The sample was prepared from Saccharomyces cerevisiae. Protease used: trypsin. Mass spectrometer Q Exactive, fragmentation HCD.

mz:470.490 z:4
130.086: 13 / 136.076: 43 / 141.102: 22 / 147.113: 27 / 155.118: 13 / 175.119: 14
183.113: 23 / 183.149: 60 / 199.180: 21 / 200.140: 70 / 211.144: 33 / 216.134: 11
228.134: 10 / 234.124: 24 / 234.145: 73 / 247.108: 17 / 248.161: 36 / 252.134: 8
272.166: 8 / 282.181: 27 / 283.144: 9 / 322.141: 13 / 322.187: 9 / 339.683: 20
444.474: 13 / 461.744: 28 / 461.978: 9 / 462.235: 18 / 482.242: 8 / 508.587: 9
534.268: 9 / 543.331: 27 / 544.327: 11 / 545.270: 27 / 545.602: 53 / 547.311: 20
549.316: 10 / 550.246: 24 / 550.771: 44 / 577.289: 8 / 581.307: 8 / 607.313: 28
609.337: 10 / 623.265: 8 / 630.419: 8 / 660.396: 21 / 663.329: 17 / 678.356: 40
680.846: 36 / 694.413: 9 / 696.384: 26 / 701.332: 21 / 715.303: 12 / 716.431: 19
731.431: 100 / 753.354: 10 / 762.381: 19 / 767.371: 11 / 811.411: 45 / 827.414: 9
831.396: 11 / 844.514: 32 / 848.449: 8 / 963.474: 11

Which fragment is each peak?
147.113 -> y1, 234.145 -> y2, 550.246 -> y5, 663.329 -> y6, 848.449 -> y7, 963.474 -> y8, 482.242 -> y8^2, 550.771 -> y9^2, 607.313 -> y10^2, 680.846 -> y11^2, 762.381 -> y12^2, 508.587 -> y12^3, 228.134 -> b2, 130.086 -> y1-NH3, 216.134 -> y2-H2O, 200.140 -> a2, 136.076 -> immonium Y

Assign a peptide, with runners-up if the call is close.
NLQYFIHDK(cam)ISNDSK
Confidence: highly likely
Competing matches: NLQYFIHD(cam)KISNDSK - less likely
Same sequence; the site is what is uncertain.

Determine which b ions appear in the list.
b2.

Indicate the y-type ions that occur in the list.
y1, y2, y5, y6, y7, y8, y9, y10, y11 and y12.

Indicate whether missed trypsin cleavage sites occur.
Zero.